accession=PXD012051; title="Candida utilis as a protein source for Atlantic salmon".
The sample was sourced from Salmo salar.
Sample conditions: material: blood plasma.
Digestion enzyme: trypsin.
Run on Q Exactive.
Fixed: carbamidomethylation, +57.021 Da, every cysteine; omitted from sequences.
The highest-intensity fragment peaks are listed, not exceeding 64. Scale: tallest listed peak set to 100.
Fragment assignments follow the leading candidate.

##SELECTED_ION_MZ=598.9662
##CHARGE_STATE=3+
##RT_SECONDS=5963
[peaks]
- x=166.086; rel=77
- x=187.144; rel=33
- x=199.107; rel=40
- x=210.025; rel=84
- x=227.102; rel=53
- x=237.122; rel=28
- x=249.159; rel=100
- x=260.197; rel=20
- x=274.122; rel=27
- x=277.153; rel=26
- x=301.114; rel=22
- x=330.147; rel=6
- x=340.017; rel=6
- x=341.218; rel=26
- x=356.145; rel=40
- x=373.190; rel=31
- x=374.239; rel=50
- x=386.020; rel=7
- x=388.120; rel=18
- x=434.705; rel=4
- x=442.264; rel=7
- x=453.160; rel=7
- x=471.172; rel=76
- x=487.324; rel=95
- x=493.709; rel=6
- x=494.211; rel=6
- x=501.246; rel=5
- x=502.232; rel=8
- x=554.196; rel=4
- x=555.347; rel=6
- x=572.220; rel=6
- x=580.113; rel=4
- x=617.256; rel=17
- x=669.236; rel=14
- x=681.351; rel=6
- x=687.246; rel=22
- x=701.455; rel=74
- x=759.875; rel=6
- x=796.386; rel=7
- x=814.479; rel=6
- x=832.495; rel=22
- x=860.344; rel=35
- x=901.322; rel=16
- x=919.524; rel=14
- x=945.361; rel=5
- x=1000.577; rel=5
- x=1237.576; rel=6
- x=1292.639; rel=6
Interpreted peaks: 260.20 y2 | 374.24 y3 | 487.32 y4 | 701.46 y6 | 832.50 y7 | 919.52 y8 | 1292.64 y11 | 759.88 y13++ | 277.15 b2 | 814.48 y7-H2O | 249.16 a2 | 341.22 int ILN | 356.15 int PEE | 442.26 int TILN | 471.17 int PEED | 687.25 int PEEDES
ID: LYPEEDESMTILNIK - firm, 99%
Mods: none; Formula: C79H127N17O28S; Precursor mass error: +0.6 ppm; Cleavages seen: 8 of 14; Neutral mass: 1793.877 Da; Order not shown by the fragments: L1-Y2, P3-E4, E5-E7, T10-I11, I14-K15